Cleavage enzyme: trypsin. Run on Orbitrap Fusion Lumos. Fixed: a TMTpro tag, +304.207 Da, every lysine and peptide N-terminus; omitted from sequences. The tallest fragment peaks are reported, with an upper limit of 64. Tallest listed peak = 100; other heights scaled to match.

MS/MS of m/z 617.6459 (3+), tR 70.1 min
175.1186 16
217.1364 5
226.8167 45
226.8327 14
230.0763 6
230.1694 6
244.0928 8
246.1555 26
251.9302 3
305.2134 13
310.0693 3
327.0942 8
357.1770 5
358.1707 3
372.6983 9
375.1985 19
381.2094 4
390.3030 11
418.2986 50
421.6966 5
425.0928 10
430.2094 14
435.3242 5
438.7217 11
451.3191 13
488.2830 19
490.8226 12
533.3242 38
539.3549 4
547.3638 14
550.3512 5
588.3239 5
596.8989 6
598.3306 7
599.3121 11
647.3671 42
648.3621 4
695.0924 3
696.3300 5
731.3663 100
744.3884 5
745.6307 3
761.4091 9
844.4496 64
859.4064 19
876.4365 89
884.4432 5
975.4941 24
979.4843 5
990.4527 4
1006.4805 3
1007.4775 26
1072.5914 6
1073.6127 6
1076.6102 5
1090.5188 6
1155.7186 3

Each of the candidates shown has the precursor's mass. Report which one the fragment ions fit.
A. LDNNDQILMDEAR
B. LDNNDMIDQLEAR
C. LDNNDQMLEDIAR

Pick B, LDNNDMIDQLEAR.

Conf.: 99%
Peak assignments: [(175.1186, "y1"), (230.0763, "int DN"), (244.0928, "int DQ"), (246.1555, "y2"), (305.2134, "tag ion"), (357.1770, "int IDQ"), (358.1707, "y3-NH3"), (375.1985, "y3"), (390.3030, "a1"), (418.2986, "b1"), (488.2830, "y4"), (533.3242, "b2"), (598.3306, "y5-H2O"), (599.3121, "y5-NH3"), (647.3671, "b3"), (731.3663, "y6"), (744.3884, "b4-NH3"), (761.4091, "b4"), (844.4496, "y7"), (859.4064, "b5-NH3"), (876.4365, "b5"), (975.4941, "y8"), (979.4843, "a6"), (990.4527, "b6-NH3"), (1007.4775, "b6"), (1090.5188, "y9")]